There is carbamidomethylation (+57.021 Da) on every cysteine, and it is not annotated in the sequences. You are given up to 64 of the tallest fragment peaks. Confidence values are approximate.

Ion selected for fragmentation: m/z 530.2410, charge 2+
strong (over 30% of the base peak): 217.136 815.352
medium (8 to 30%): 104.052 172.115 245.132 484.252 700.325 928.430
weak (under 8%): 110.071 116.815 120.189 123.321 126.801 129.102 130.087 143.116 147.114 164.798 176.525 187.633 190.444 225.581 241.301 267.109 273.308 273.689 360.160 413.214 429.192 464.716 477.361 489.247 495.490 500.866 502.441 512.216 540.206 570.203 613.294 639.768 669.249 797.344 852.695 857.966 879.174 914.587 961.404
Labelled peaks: y1 +K = 147.114, y3 +HE = 413.214, y4 +A = 484.252, y5 +E = 613.294, y6 +S = 700.325, y7 +D = 815.352, y8 +I = 928.430, y8++ = 464.716, b2 +MI = 245.132, b3 +D = 360.160, y1-H2O = 129.102, y1-NH3 = 130.087, y7-H2O = 797.344, a2 = 217.136, int HE = 267.109, immonium M = 104.052, immonium H = 110.071
Best hit: MIDSEAHEK
ID confidence: 0.99
PTMs: none | Formula: C43H70N12O17S | Calculated mass: 1058.4703 Da | Error: -2.7 ppm | Matched intensity: 73% | Bonds covered: 7 of 8 | Residues whose order the peaks leave open: H7-E8

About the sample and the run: Conditions of this sample: run type: standard. Method used for fragmentation: HCD. Sample: chemically synthesised peptides.